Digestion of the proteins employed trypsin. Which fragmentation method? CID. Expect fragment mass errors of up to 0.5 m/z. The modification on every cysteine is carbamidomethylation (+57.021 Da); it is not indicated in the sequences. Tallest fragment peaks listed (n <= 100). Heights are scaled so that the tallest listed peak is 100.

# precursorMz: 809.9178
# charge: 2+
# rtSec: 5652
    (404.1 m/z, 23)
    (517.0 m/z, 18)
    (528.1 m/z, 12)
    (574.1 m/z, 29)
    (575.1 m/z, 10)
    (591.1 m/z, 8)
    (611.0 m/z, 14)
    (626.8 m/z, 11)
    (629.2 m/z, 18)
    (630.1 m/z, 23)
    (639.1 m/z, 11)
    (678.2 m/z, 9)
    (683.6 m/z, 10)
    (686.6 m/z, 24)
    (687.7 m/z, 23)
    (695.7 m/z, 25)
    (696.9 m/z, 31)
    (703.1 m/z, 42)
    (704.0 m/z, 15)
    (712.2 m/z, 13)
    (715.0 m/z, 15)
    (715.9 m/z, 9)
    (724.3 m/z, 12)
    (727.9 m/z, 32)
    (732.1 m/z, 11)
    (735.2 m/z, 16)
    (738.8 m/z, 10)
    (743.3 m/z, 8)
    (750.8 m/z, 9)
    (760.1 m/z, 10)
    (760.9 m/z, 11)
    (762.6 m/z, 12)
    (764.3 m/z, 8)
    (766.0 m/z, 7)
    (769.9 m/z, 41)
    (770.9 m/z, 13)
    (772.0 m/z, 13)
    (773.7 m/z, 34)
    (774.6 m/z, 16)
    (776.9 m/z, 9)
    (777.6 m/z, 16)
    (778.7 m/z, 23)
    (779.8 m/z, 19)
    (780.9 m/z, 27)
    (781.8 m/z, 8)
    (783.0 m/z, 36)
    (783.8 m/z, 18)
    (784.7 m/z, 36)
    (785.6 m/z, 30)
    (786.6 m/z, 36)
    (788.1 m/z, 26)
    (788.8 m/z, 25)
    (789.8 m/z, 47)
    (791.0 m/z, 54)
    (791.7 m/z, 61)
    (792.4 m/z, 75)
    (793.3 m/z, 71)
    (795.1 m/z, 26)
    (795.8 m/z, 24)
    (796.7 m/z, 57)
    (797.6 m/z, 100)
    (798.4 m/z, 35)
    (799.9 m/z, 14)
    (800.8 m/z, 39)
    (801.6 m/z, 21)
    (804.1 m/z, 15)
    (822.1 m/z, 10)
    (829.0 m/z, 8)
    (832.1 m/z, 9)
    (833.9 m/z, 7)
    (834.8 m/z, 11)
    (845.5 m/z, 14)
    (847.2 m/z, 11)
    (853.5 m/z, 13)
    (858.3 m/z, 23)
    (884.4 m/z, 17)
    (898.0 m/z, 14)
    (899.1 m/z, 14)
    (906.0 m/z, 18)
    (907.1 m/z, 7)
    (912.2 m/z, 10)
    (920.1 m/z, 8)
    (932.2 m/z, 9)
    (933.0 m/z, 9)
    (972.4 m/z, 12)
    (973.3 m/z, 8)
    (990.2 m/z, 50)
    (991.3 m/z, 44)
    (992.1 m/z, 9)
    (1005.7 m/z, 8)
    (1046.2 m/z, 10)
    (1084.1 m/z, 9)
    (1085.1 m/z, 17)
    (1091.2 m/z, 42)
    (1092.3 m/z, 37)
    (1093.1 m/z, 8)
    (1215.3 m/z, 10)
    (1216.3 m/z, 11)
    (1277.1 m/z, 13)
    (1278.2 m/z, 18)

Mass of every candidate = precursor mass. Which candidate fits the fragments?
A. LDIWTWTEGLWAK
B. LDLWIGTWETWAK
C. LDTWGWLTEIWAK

A, i.e. LDIWTWTEGLWAK. Matched ions (b and y): 12 for A, 7 for B and 6 for C.

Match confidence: confident, 99%
What each peak is: 404.1 = y3, 517.0 = y4, 574.1 = y5, 703.1 = y6, 804.1 = y7, 990.2 = y8, 1091.2 = y9, 528.1 = b4, 629.2 = b5, 1215.3 = b10, 611.0 = b5-18, 800.8 = prec-18^2+, 575.1 = y5 iso1, 704.0 = y6 iso1